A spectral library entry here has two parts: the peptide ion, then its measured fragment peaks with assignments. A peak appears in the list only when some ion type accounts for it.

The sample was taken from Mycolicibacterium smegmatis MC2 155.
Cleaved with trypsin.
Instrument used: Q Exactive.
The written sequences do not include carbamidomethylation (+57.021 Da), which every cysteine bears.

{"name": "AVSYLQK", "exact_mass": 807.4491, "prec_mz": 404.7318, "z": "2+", "peak_mz": [72.081,84.081,86.097,101.071,129.102,130.086,136.076,143.118,147.112,171.113,257.160,258.144,275.170,364.184,388.253,638.344], "y": [801,104,373,109,207,49,163,999,69,223,90,136,102,79,117,138], "ann": ["imm(V)","imm(K-NH3)","imm(L/I)","imm(Q)","y1-H2O","y1-NH3","imm(Y)","a2","y1","b2","y2-H2O","b3","y2","int SYL","y3","y5"]}
Assignment confidence: probable

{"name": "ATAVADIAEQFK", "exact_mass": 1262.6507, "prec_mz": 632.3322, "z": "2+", "peak_mz": [101.071,102.055,120.081,129.102,130.086,143.118,145.097,147.112,155.081,171.112,173.092,201.087,201.124,226.118,229.120,244.128,272.159,286.138,294.181,300.155,315.202,325.187,329.144,343.198,357.177,371.191,404.229,405.213,422.240,533.270,551.282,622.319,735.402,850.430,921.465,1020.531,1091.580], "y": [139,99,189,384,90,419,247,173,796,238,261,105,82,999,62,190,67,82,155,160,127,64,129,97,60,104,128,157,137,68,121,205,173,215,396,101,69], "ann": ["imm(Q)","imm(E)","imm(F)","y1-H2O","y1-NH3","int AV-CO","a2","y1","b2-H2O","int AV","b2","int AE","int DI-CO","b3-H2O","int DI","b3","int TAV","int VAD","y2","int ADI","a4","b4-H2O","int AEQ","b4","int AVAD","int ADIA","y3-H2O","y3-NH3","y3","y4-H2O","y4","y5","y6","y7","y8","y9","y10"]}
Assignment confidence: secure